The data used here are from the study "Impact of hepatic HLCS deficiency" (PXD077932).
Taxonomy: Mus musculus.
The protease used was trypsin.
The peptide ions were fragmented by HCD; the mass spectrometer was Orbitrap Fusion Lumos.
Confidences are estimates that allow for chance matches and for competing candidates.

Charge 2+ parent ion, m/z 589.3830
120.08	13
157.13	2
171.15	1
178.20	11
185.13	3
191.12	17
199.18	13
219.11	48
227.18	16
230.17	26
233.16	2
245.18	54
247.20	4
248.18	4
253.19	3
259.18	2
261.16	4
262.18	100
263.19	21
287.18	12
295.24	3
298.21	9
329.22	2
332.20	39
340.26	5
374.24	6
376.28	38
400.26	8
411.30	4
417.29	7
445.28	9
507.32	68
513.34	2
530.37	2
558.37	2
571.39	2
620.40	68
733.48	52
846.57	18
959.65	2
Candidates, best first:
1. FALLLLMK[TMT6plex] (99%)
Mods: a TMT 6/10/11-plex tag on K8
Calculated monoisotopic mass: 1176.7507 Da
Error: +0.6 ppm
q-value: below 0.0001
Order not fixed by the main ion series: F1-A2
Peak identities:
120.08,imm. F
157.13,internal AL-CO
185.13,internal AL
191.12,a2
199.18,internal LL-CO
219.11,b2
227.18,internal LL
230.17,cleaved tag
298.21,internal ALL
332.20,b3
340.26,internal LLL
376.28,y1
411.30,internal ALLL
417.29,a4
445.28,b4
507.32,y2
530.37,a5
558.37,b5
620.40,y3
733.48,y4
846.57,y5
959.65,y6